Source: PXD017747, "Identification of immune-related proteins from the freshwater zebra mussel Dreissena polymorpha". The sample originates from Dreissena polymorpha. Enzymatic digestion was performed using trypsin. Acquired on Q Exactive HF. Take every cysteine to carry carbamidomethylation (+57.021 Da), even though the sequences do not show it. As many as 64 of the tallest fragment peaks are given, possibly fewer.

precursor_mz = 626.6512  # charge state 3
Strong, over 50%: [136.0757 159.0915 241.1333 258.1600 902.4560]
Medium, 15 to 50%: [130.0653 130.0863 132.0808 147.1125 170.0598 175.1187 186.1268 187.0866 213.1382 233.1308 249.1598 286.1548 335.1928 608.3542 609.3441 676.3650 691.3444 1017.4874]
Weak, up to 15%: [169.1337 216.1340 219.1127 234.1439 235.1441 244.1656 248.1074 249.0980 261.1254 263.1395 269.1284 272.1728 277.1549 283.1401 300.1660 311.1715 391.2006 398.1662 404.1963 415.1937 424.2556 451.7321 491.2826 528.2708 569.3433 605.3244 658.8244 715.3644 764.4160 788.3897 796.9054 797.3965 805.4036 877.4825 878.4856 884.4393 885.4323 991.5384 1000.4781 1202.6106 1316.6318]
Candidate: WVYLNGKDPEANGVTSK
Posterior probability: 0.99
Competing matches: nothing close
Precursor mass error: -0.1 ppm | Bond coverage: 13 of 16 | Measured neutral mass: 1876.932 Da | Residues whose order the peaks leave open: W1-V2, G6-K7, G13-V14
Interpreted peaks: 147.1125 y1 | 234.1439 y2 | 335.1928 y3 | 491.2826 y5 | 605.3244 y6 | 676.3650 y7 | 805.4036 y8 | 902.4560 y9 | 451.7321 y9++ | 1017.4874 y10 | 1202.6106 y12 | 1316.6318 y13 | 658.8244 y13++ | 715.3644 y14++ | 796.9054 y15++ | 286.1548 b2 | 130.0863 y1-NH3 | 216.1340 y2-H2O | 884.4393 y9-H2O | 885.4323 y9-NH3 | 528.2708 b9-H2O++ | 258.1600 a2 | 235.1441 internal VY-CO | 249.1598 internal YL-CO | 263.1395 internal VY | 277.1549 internal YL | 300.1660 internal NGK | 415.1937 internal NGKD | 136.0757 immonium Y | 159.0915 immonium W